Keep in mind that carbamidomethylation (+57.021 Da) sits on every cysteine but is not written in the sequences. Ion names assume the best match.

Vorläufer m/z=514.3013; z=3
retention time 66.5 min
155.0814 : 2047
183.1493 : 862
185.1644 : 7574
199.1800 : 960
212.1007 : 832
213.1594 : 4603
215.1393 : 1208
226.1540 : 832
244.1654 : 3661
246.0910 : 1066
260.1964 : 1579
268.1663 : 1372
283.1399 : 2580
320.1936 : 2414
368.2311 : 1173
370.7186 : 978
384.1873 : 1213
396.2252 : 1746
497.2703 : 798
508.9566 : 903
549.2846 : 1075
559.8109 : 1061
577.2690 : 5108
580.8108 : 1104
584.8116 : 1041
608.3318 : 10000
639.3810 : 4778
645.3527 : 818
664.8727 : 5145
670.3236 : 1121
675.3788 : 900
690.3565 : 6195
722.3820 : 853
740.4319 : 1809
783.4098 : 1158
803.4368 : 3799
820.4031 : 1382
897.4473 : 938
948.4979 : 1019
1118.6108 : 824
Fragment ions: 185.1644 a2, 213.1594 b2, 260.1964 y2, 268.1663 int(LPG), 559.8109 y10(2+), 608.3318 y11(2+), 664.8727 y12(2+), 820.4031 y7, 948.4979 y8, 1118.6108 y10
Candidate: VILPGLKEDSQTLK
How sure: 90%
Mods: none | Calculated mass: 1539.8872 Da | Explained intensity: 39% | Bond coverage: 6 of 13 | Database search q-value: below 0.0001
Likely co-fragmented peptide: QRYEILTPNAIPK (3+), giving 244.1654 y2, 577.2690 b4, 639.3810 y6, 690.3565 b5, 740.4319 y7, 803.4368 b6

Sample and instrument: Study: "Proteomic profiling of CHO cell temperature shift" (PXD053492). Origin (species): Cricetulus griseus. Experimental condition: strain: CHO-K1 (monoclonal antibody producing); material: cells; medium: SFM-II; treatment: 37 °C (no shift). The protease used was trypsin. Peptides were fragmented with HCD and the spectra were recorded on Orbitrap Eclipse.